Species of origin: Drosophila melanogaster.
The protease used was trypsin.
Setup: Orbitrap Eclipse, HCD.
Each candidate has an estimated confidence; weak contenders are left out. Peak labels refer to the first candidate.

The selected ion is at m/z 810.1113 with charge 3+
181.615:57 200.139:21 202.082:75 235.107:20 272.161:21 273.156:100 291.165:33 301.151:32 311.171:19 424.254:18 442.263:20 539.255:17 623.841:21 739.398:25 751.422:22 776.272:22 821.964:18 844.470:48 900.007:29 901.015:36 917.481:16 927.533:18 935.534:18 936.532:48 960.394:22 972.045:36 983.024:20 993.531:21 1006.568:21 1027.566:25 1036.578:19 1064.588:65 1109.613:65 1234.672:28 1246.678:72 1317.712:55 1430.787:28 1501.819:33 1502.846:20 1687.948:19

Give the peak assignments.
291.165 y3
739.398 y7
1109.613 y11
1246.678 y12
623.841 y12 2+
1317.712 y13
1430.787 y14
1501.819 y15
751.422 y15 2+
1687.948 y17
844.470 y17 2+
901.015 y18 2+
936.532 y19 2+
972.045 y20 2+
1064.588 y22 2+
202.082 b3
301.151 b4
273.156 y3-H2O
927.533 y19-H2O 2+
1027.566 y21-NH3 2+
539.255 b7-H2O
272.161 internal-AIS

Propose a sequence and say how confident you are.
{"SGGVGQAAISVALAHGLTVFTTVGSK": 0.99}

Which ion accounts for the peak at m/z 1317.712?
Identity of m/z 1317.712: y13 - the last 13 residues (AHGLTVFTTVGSK), charge 1+.

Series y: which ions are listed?
y3, y7, y11, y12, y13, y14, y15, y17, y18, y19, y20 and y22.

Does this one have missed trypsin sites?
Count: 0.